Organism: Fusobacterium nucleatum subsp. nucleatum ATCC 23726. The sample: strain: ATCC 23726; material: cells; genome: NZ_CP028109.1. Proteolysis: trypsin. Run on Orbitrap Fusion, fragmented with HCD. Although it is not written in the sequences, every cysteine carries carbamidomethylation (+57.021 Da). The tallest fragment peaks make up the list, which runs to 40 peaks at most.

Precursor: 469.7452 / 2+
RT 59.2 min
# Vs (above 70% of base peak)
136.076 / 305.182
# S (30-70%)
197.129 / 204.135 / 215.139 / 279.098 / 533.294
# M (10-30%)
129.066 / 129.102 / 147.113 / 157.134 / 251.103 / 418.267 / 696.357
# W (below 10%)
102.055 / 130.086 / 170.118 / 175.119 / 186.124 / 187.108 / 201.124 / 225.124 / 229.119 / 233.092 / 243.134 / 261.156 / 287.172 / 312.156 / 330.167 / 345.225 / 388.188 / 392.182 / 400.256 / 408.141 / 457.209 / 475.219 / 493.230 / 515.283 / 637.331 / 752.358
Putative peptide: EIYDITGK [0.99]
Error: +0.2 ppm
Matched intensity: 80%
Backbone bonds with an ion: 6 of 7
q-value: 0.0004
From protein: Phosphoribosylaminoimidazole-succinocarboxamide synthase (purC, Q8REV1)
Residues: 150-157
Taxon: Fusobacterium nucleatum
Measured neutral mass: 937.476 Da
Stretches of unproven order: E1-I2
Peak labels: 102.06 is a1; 129.10 is y1-H2O; 130.09 is y1-NH3; 136.08 is immonium Y; 147.11 is y1; 186.12 is y2-H2O; 187.11 is y2-NH3; 201.12 is y4-NH3^2+; 204.14 is y2; 215.14 is a2; 225.12 is b2-H2O; 229.12 is int. DI; 243.13 is b2; 251.10 is int. YD-CO; 279.10 is int. YD; 287.17 is y3-H2O; 305.18 is y3; 312.16 is int. DIT-H2O; 330.17 is int. DIT; 388.19 is b3-H2O; 392.18 is int. IYD; 400.26 is y4-H2O; 418.27 is y4; 493.23 is int. YDIT; 515.28 is y5-H2O; 533.29 is y5; 696.36 is y6